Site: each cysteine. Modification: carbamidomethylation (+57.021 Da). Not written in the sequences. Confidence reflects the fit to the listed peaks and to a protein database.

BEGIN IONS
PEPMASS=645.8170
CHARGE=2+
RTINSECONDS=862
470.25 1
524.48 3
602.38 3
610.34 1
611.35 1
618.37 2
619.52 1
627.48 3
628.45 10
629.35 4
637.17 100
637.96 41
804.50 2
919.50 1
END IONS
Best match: QDKDSVSVQER
Probability correct: 0.90
Monoisotopic mass: 1289.6212 Da; Precursor error: -1.3 ppm; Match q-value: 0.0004; Neutral mass: 1289.619 Da
Fragment ions: y5 (618.37) | y9^2 (524.48) | b4-17 (470.25) | p-18^2 (637.17)

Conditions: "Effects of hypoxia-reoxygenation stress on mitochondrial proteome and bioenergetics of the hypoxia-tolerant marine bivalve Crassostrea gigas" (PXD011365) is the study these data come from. Biological source: Magallana gigas. Conditions of this sample: material: gill mitochondria; extract: phosphoprotein-enriched mitochondrial proteins. For digestion, trypsin was used. Fragmentation type: CID. Low-resolution MS/MS; allow 0.5 m/z on fragment masses.